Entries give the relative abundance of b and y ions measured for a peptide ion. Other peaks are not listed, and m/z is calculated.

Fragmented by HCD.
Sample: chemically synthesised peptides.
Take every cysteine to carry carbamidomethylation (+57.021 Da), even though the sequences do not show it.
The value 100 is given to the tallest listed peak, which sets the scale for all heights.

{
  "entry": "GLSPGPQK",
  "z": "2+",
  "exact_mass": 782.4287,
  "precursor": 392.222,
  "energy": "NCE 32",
  "ms2": [[147.113, 21, "y1"], [171.113, 76, "b2"], [258.145, 30, "b3"], [263.653, 55, "y5 2+"], [275.171, 4, "y2"], [307.169, 8, "y6 2+"], [355.198, 3, "b4"], [372.224, 53, "y3"], [412.219, 5, "b5"], [429.246, 77, "y4"], [509.272, 3, "b6"], [526.298, 100, "y5"], [613.330, 68, "y6"]]
}

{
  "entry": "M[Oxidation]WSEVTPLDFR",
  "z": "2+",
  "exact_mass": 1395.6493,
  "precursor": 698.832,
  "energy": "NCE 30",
  "ms2": [[175.119, 6, "y1"], [322.187, 78, "y2"], [324.179, 3, "y5 2+"], [334.122, 53, "b2"], [374.703, 1, "y6 2+"], [421.154, 15, "b3"], [437.214, 4, "y3"], [550.197, 11, "b4"], [550.298, 2, "y4"], [647.351, 57, "y5"], [649.265, 3, "b5"], [748.399, 55, "y6"], [750.313, 3, "b6"], [847.467, 40, "y7"], [976.510, 39, "y8"], [1063.542, 100, "y9"], [1249.621, 9, "y10"]]
}

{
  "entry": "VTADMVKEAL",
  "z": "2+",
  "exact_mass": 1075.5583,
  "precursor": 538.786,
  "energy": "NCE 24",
  "ms2": [[132.102, 16, "y1"], [201.123, 58, "b2"], [203.139, 8, "y2"], [272.160, 1, "b3"], [332.182, 2, "y3"], [345.696, 1, "y6 2+"], [387.187, 9, "b4"], [403.210, 1, "y7 2+"], [437.721, 7, "b8 2+"], [438.728, 3, "y8 2+"], [460.277, 18, "y4"], [473.239, 12, "b9 2+"], [489.252, 10, "y9 2+"], [518.228, 9, "b5"], [559.345, 19, "y5"], [617.296, 7, "b6"], [690.385, 16, "y6"], [805.412, 35, "y7"], [874.434, 14, "b8"], [876.450, 100, "y8"], [945.471, 28, "b9"], [977.497, 27, "y9"]]
}

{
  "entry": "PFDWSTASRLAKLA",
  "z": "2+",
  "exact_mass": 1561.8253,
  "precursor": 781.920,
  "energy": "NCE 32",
  "ms2": [[203.139, 13, "y2"], [245.128, 28, "b2"], [360.155, 100, "b3"], [581.288, 14, "b10 2+"], [616.807, 15, "b11 2+"], [680.854, 33, "b12 2+"], [737.396, 43, "b13 2+"], [930.573, 35, "y9"], [1017.605, 64, "y10"], [1203.684, 40, "y11"], [1232.606, 21, "b11"], [1318.711, 35, "y12"]]
}

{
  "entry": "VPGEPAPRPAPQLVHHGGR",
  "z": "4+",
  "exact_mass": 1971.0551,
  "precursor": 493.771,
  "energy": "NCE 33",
  "ms2": [[175.119, 4, "y1"], [197.128, 5, "b2"], [213.614, 8, "y4 2+"], [282.143, 21, "y5 2+"], [289.162, 14, "y3"], [331.678, 3, "y6 2+"], [383.193, 3, "b4"], [388.220, 2, "y7 2+"], [426.221, 30, "y4"], [474.601, 3, "y13 3+"], [500.775, 4, "y9 2+"], [530.631, 100, "y15 3+"], [563.280, 34, "y5"], [573.645, 7, "y16 3+"], [584.820, 4, "y11 2+"], [592.652, 42, "y17 3+"], [599.322, 2, "b12 2+"], [625.003, 21, "y18 3+"], [655.864, 3, "b13 2+"], [662.348, 14, "y6"], [711.397, 17, "y13 2+"], [746.916, 8, "y14 2+"], [775.432, 6, "y7"], [795.442, 70, "y15 2+"], [859.964, 3, "y16 2+"], [888.474, 14, "y17 2+"], [1168.633, 1, "y11"], [1310.722, 1, "b13"]]
}

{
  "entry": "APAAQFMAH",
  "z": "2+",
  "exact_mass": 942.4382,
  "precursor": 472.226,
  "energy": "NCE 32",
  "ms2": [[156.077, 100, "y1"], [169.097, 13, "b2"], [227.114, 11, "y2"], [240.134, 7, "b3"], [311.171, 2, "b4"], [358.154, 4, "y3"], [436.708, 14, "y8 2+"], [439.230, 1, "b5"], [505.223, 5, "y4"], [633.281, 3, "y5"], [704.318, 12, "y6"], [717.339, 2, "b7"], [775.356, 14, "y7"], [872.408, 2, "y8"]]
}

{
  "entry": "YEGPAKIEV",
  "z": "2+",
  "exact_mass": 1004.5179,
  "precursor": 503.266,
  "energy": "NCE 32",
  "ms2": [[118.086, 33, "y1"], [247.129, 2, "y2"], [293.113, 87, "b2"], [328.703, 18, "y6 2+"], [350.135, 15, "b3"], [357.213, 4, "y7 2+"], [360.213, 22, "y3"], [488.308, 28, "y4"], [518.225, 5, "b5"], [559.345, 14, "y5"], [646.320, 7, "b6"], [656.398, 23, "y6"], [713.419, 100, "y7"], [759.404, 13, "b7"], [842.462, 19, "y8"], [888.446, 15, "b8"]]
}

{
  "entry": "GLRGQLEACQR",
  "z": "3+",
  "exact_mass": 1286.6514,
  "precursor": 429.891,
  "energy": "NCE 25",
  "ms2": [[152.092, 1, "y2 2+"], [171.113, 1, "b2"], [175.119, 5, "y1"], [232.108, 5, "y3 2+"], [256.651, 3, "b5 2+"], [267.626, 8, "y4 2+"], [303.178, 11, "y2"], [313.193, 6, "b6 2+"], [327.214, 3, "b3"], [332.148, 1, "y5 2+"], [377.714, 6, "b7 2+"], [384.235, 2, "b4"], [388.690, 2, "y6 2+"], [413.233, 2, "b8 2+"], [463.208, 36, "y3"], [493.248, 1, "b9 2+"], [512.294, 41, "b5"], [534.245, 100, "y4"], [559.280, 6, "y9 2+"], [615.822, 1, "y10 2+"], [625.378, 29, "b6"], [663.288, 39, "y5"], [754.421, 10, "b7"], [776.372, 5, "y6"], [825.458, 2, "b8"]]
}

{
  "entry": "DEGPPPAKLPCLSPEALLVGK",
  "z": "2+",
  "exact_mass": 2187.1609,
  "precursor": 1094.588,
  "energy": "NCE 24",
  "ms2": [[204.134, 19, "y2"], [303.203, 32, "y3"], [399.151, 7, "b4"], [416.287, 30, "y4"], [529.371, 11, "y5"], [600.408, 13, "y6"], [664.294, 8, "b7"], [792.389, 19, "b8"], [826.503, 28, "y8"], [830.406, 48, "b16 2+"], [886.948, 85, "b17 2+"], [895.516, 6, "y17 2+"], [905.473, 67, "b9"], [913.535, 13, "y9"], [943.490, 74, "b18 2+"], [944.042, 34, "y18 2+"], [972.553, 100, "y19 2+"], [993.024, 66, "b19 2+"], [1021.535, 16, "b20 2+"], [1037.074, 90, "y20 2+"], [1275.640, 11, "b12"], [1283.703, 83, "y12"], [1362.672, 34, "b13"], [1396.787, 33, "y13"], [1524.882, 10, "y14"], [1588.768, 12, "b15"], [1659.805, 10, "b16"], [1772.889, 9, "b17"], [1885.973, 16, "b18"], [1985.041, 10, "b19"]]
}